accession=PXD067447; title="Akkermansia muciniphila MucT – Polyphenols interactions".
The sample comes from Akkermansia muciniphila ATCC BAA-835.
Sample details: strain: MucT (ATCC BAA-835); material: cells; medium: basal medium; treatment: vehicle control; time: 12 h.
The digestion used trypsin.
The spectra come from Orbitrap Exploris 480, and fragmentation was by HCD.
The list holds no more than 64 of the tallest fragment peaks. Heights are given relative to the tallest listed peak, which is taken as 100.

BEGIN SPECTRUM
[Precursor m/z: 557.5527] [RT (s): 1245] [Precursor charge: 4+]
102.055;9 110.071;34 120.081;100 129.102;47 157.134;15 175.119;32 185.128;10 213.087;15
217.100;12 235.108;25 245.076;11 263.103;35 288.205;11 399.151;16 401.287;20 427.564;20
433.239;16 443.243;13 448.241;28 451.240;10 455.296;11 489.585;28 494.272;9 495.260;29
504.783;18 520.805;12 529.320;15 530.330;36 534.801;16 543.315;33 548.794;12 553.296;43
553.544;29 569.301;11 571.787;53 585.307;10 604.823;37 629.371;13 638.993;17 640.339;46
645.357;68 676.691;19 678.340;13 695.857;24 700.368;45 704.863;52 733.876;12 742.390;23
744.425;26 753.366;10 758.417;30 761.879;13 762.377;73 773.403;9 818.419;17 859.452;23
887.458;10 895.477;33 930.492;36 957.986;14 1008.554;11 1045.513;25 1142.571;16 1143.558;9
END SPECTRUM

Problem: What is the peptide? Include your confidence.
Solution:
1. KAIAAHLKDHPDADVDELIR | 99%

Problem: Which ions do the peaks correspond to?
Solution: 645.36 y(5), 571.79 y(10)++, 700.37 y(19)+++, 553.30 parent-NH3++++, 530.33 y(4), 930.49 y(8), 110.07 H immonium, 543.32 b(10)++, 175.12 y(1), 553.54 parent-NH3++++ M+1, 495.26 b(14)+++, 744.43 y(6), 1045.51 y(9), 742.39 b(14)++, 859.45 y(7), 401.29 y(3), 676.69 y(18)+++, 818.42 y(14)++, 638.99 y(17)+++, 534.80 b(10)-NH3++, 1142.57 y(10), 399.15 int. PDAD, 433.24 b(12)+++, 157.13 int. AI-CO, 213.09 int. PD, 957.99 y(17)++, 761.88 y(13)++, 733.88 b(14)-NH3++, 288.21 y(2), 455.30 b(5), 245.08 int. DE, 185.13 int. AI, 753.37 y(13)-NH3++, 102.06 E immonium, 494.27 int. HLKD
Further peaks fit a co-eluting peptide: FDEAAELHEQQVVR, 3+, precursor 557.61. Ions: 263.10 b(2), 629.37 y(5), 758.42 y(6), 895.48 y(7), 1008.55 y(8)